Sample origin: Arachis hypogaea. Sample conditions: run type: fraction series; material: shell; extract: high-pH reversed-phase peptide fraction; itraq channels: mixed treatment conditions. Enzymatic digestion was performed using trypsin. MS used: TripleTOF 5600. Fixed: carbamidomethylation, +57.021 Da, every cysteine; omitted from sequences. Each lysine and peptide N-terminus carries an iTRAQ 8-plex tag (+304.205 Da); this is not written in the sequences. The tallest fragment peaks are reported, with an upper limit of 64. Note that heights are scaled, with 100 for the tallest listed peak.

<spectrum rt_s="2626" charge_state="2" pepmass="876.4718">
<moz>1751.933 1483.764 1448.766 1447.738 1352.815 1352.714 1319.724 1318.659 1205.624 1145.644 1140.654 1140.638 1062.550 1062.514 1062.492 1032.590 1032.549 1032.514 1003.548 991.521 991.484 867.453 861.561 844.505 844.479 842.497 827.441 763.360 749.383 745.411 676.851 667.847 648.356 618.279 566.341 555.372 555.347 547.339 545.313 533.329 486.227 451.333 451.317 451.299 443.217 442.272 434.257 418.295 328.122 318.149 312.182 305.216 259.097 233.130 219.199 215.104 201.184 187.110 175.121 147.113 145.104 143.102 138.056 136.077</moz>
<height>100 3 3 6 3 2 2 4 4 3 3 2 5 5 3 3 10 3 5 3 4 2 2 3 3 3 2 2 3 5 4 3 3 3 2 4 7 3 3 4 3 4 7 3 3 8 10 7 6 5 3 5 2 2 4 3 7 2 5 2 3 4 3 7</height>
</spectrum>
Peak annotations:
175.12  y(1) +R
1003.55  y(9)
1205.62  y(11) +SD
1318.66  y(12) +I
434.26  b(1) +E
547.34  b(2) +I
991.52  b(6)
844.48  b(5)-18
867.45  precursor-18^2+
1751.93  precursor
305.22  tag ion
Rank 1: EISDLEGELSSIR (prob. 0.90)
Modified residues: only the fixed ones
Theoretical neutral mass: 1750.9256 Da
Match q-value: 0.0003
Measured neutral mass: 1750.929 Da